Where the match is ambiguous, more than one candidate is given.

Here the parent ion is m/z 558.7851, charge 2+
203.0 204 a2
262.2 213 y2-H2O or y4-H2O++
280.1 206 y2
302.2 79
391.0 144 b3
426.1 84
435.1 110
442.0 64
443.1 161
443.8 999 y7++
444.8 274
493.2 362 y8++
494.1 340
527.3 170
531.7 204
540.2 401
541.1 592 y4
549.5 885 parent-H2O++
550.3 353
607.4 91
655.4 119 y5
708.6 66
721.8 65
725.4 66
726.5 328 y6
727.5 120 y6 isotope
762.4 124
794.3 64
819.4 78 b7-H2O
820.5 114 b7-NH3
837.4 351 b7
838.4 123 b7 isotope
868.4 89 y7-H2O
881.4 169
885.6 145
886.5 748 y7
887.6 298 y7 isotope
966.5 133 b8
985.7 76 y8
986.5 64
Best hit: MVC[Carbamidomethyl]ANK[Label:2H(4)]EEK[Label:2H(4)], probability 99%
Modifications: carbamidomethylation on C3, a SILAC label on K6 and a SILAC label on K9
Chemical formula: C44H69[2H]8N13O16S2
From protein: Glutathione reductase, mitochondrial (GSR, P00390)
Position in protein: 465-473
Taxon: Homo sapiens
Residues whose order the peaks leave open: K6-E7

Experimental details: The sample is from Homo sapiens. Sample conditions: strain: Flp-In T-REx 293; material: cells; time: 3 h induction. Digest: trypsin. Run on LTQ Orbitrap Elite. Fragment masses are of low resolution, good to about 0.5 m/z.